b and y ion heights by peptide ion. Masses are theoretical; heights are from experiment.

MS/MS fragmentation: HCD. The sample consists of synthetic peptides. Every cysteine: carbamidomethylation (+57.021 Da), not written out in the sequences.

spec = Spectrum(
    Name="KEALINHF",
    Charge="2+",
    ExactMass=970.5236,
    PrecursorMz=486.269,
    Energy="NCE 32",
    mass=[166.086, 258.145, 303.145, 329.182, 403.730, 417.188, 442.266, 530.272, 555.350, 643.356, 669.393, 714.393, 806.452, 843.436],
    rel=[13, 17, 100, 10, 15, 70, 12, 33, 13, 22, 33, 78, 8, 63],
    assignment=["y1", "b2", "y2", "b3", "b7++", "y3", "b4", "y4", "b5", "y5", "b6", "y6", "b7", "y7"]
)

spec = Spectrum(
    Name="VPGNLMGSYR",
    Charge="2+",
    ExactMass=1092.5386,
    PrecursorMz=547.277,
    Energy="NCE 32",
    mass=[175.119, 197.128, 254.150, 338.182, 368.193, 425.214, 481.277, 482.236, 497.742, 613.276, 726.360, 840.403, 897.425, 994.477],
    rel=[6, 5, 2, 2, 3, 2, 1, 28, 100, 36, 15, 14, 45, 15],
    assignment=["y1", "b2", "b3", "y2", "b4", "y3", "b5", "y4", "y9++", "y5", "y6", "y7", "y8", "y9"]
)

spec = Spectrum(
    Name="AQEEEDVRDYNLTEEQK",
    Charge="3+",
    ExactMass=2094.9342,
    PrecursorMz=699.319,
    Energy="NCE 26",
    mass=[147.113, 200.103, 275.171, 329.146, 404.214, 458.188, 533.257, 634.304, 648.315, 697.849, 702.258, 747.388, 755.363, 819.884, 861.431, 884.405, 948.927, 1012.956, 1024.495],
    rel=[2, 35, 4, 6, 2, 2, 3, 6, 4, 24, 1, 3, 7, 12, 2, 25, 100, 1, 1],
    assignment=["y1", "b2", "y2", "b3", "y3", "b4", "y4", "y5", "y10++", "y11++", "b6", "y6", "y12++", "y13++", "y7", "y14++", "y15++", "y16++", "y8"]
)

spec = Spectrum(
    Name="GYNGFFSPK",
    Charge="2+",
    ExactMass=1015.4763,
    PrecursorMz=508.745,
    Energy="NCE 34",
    mass=[147.113, 221.092, 244.166, 331.198, 335.135, 392.156, 478.266, 625.334, 682.356, 796.399],
    rel=[15, 32, 100, 62, 4, 3, 35, 15, 62, 95],
    assignment=["y1", "b2", "y2", "y3", "b3", "b4", "y4", "y5", "y6", "y7"]
)

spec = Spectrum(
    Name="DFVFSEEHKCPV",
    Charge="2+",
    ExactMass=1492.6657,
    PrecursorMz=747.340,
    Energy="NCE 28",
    mass=[215.139, 263.103, 362.171, 375.170, 493.224, 503.265, 509.239, 566.758, 596.271, 616.292, 688.801, 689.827, 725.314, 769.366, 898.409, 985.441, 991.416, 1119.510, 1132.509, 1231.578, 1279.541],
    rel=[100, 100, 51, 26, 8, 12, 7, 44, 2, 39, 6, 15, 2, 9, 10, 34, 9, 15, 43, 8, 13],
    assignment=["y2", "b2", "b3", "y3", "y8++", "y4", "b4", "y9++", "b5", "y10++", "b11++", "y11++", "b6", "y6", "y7", "y8", "b8", "b9", "y9", "y10", "b10"]
)

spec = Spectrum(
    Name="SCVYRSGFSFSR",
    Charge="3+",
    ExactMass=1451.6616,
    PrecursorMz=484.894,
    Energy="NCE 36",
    mass=[175.119, 248.070, 262.151, 409.219, 472.241, 496.251, 553.773, 603.307, 643.320, 683.322, 700.341, 787.373, 810.356],
    rel=[25, 23, 8, 8, 8, 23, 75, 100, 7, 19, 12, 34, 3],
    assignment=["y1", "b2", "y2", "y3", "y8++", "y4", "y9++", "y10++", "y5", "y11++", "y6", "y7", "b7"]
)

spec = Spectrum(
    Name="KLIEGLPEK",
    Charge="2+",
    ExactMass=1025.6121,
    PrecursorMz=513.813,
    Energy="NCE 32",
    mass=[147.113, 242.186, 276.155, 355.270, 373.208, 393.224, 484.313, 486.292, 541.334, 543.314, 654.419, 672.356, 751.471, 785.440, 880.514, 898.524],
    rel=[20, 10, 7, 7, 100, 2, 3, 4, 5, 22, 23, 31, 2, 67, 9, 40],
    assignment=["y1", "b2", "y2", "b3", "y3", "y7++", "b4", "y4", "b5", "y5", "b6", "y6", "b7", "y7", "b8", "y8"]
)